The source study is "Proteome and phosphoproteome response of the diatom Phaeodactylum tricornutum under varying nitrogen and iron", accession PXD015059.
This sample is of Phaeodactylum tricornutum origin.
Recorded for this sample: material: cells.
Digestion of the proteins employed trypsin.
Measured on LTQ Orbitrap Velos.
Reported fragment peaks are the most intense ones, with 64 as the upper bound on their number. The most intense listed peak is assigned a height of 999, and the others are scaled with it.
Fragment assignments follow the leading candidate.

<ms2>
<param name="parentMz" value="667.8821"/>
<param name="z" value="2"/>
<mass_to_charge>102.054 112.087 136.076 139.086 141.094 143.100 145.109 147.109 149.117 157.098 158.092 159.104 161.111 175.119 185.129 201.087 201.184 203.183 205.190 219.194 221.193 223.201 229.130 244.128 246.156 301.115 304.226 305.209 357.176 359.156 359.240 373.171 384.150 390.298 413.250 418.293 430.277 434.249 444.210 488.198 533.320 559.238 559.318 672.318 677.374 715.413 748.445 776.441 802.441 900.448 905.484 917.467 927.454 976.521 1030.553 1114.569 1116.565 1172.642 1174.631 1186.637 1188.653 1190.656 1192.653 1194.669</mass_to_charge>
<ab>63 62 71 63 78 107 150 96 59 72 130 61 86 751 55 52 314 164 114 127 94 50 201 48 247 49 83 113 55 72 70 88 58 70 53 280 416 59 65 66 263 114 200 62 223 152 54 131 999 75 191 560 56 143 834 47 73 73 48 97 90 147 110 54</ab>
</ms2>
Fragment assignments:
ion	m/z
Imm-E	102.054
Imm-R-NH3	112.087
int. GV	157.098
y1-NH3	158.092
y1	175.119
int. AI	185.129
int. EA	201.087
y2-NH3	229.130
int. SGV	244.128
y2	246.156
int. GVEA	357.176
int. DSGV	359.156
y3	359.240
int. SGVE	373.171
a1	390.298
y4-NH3	413.250
b1	418.293
y4	430.277
b2	533.320
y5	559.318
b4	677.374
y7	715.413
a5	748.445
b5	776.441
y8	802.441
y9-NH3	900.448
b6	905.484
y9	917.467
b7	976.521
Proposed sequence: (+304.21)-IDSGVEAIAR (very high)
PTMs: an iTRAQ 8-plex tag on the N-terminus; Molecular formula: C50[13C]7H99N16[15N]O19; Precursor error: -0.9 ppm; Share of listed intensity explained: 59%; Species: Phaeodactylum tricornutum; Neutral mass: 1333.750 Da; Order taken from the database: none